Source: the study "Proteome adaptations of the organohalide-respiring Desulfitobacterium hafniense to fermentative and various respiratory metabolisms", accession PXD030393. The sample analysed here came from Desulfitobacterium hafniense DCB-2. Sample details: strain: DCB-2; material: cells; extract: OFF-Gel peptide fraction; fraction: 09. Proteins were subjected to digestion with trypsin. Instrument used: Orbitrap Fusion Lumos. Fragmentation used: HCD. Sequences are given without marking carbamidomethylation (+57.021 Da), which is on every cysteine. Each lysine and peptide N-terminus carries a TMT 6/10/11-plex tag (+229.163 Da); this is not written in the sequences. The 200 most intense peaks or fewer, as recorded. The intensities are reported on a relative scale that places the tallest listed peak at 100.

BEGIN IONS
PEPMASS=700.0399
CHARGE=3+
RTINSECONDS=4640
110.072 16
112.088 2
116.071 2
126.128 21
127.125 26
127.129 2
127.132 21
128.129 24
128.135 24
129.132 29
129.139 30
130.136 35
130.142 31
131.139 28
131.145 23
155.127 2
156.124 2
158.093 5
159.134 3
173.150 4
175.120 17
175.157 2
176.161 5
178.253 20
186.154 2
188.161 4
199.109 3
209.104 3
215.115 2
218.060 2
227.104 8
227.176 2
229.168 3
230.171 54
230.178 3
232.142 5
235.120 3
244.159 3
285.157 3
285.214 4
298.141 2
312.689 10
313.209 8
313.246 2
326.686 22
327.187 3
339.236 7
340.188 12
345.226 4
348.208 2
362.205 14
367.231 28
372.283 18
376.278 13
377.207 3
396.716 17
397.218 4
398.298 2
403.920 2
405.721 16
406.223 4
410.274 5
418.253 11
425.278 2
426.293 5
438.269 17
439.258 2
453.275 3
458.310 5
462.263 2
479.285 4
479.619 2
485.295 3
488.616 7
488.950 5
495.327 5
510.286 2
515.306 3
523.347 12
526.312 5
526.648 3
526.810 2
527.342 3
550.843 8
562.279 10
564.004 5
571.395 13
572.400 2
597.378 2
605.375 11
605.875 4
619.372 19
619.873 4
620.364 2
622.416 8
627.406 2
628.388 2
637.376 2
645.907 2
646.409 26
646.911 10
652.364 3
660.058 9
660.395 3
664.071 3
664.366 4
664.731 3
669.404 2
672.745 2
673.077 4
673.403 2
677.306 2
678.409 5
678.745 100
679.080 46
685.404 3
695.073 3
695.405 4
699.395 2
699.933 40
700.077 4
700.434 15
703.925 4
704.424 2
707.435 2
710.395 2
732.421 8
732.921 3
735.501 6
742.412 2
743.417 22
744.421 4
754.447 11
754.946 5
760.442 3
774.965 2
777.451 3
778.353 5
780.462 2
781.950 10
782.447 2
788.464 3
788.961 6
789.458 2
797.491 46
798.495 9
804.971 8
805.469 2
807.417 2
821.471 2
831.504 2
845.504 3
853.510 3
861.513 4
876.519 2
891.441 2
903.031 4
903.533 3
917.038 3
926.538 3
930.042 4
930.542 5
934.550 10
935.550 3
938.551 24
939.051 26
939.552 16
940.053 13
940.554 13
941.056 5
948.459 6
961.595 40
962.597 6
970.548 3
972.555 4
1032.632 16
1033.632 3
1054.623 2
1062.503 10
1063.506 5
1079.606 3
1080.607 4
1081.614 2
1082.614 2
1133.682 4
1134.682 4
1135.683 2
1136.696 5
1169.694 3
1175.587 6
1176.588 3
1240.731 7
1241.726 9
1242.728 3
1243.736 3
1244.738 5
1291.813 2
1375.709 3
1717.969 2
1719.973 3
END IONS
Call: TSPHASIINGITDACGVR (0.99)
PTMs: only the fixed ones | Monoisotopic mass: 2097.0840 Da | Error: +6.6 ppm | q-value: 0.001 | Protein: Aldehyde oxidase and xanthine dehydrogenase molybdopterin binding (Dhaf_3146, B8G1B6) | Protein positions: 874-891 | Organism: Desulfitobacterium hafniense | Neutral mass: 2097.098 Da
Peaks accounted for: 175.120 is y1, 562.279 is y5, 677.306 is y6, 778.353 is y7, 891.441 is y8, 948.459 is y9, 1062.503 is y10, 1175.587 is y11, 1375.709 is y13, 418.253 is b2, 515.306 is b3, 652.364 is b4, 326.686 is b4++, 362.205 is b5++, 405.721 is b6++, 462.263 is b7++, 158.093 is y1-NH3, 396.716 is b6-H2O++, 110.072 is imm. H, 112.088 is imm. R-NH3, 230.171 is whole tag, 126.128 is tag reporter, 127.125 is tag reporter, 127.129 is tag reporter, 127.132 is tag reporter, 128.129 is tag reporter, 128.135 is tag reporter, 129.132 is tag reporter, 129.139 is tag reporter, 130.136 is tag reporter, 130.142 is tag reporter, 131.139 is tag reporter, 131.145 is tag reporter, 327.187 is b4++ isotope, 397.218 is b6-H2O++ isotope, 406.223 is b6++ isotope, 1063.506 is y10 isotope, 1176.588 is y11 isotope